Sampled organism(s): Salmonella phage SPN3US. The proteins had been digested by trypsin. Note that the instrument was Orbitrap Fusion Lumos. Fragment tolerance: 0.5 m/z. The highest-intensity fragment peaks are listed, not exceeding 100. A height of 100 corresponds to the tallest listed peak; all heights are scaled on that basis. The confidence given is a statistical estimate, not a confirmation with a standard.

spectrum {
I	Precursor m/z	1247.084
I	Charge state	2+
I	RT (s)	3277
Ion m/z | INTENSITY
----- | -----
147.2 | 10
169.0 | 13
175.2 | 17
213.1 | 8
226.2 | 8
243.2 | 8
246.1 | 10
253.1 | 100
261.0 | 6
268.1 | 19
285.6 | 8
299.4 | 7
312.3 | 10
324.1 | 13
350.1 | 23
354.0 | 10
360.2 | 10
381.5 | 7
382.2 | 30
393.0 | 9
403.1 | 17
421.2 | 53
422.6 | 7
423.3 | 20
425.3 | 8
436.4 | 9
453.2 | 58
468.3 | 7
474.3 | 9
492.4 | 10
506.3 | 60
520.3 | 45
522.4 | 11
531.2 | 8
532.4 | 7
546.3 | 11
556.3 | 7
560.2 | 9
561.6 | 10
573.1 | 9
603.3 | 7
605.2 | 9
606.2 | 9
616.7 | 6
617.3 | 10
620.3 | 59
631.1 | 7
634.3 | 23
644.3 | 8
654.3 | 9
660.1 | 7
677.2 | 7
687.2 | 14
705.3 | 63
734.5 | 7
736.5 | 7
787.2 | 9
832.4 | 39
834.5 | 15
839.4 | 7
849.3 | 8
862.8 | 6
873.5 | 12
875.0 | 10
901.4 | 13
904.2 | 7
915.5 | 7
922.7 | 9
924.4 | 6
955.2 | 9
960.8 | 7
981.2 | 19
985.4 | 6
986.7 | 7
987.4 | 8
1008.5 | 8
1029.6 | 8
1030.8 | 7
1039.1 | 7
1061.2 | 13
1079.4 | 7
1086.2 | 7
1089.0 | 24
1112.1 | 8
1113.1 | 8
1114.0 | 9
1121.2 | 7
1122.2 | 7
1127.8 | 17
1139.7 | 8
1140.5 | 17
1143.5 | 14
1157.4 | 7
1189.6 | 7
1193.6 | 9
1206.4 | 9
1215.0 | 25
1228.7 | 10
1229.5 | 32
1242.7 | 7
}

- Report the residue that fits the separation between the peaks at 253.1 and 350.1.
  Taking the difference yields 97.0, in agreement with proline (P), residue mass 97.1.

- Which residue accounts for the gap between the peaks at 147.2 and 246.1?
  The observed gap, 98.9, agrees with the residue mass of valine (V), 99.1.

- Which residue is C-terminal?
  Lysine (K).

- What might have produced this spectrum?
  DHPAVNAPVIEM[Oxidation]M[Oxidation]SHPDNPYVK, 99%

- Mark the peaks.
  147.2,y1+
246.1,y2+
506.3,y4+
620.3,y5+
832.4,y7+
987.4,y17++
1121.2,y20++
1189.6,y21++
253.1,b2+
350.1,b3+
421.2,b4+
520.3,b5+
634.3,b6+
705.3,b7+
901.4,b9+
1143.5,b11+
603.3,y5-NH3+
403.1,b4-H2O+
617.3,b6-NH3+
687.2,b7-H2O+
873.5,a9+

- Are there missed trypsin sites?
  Zero.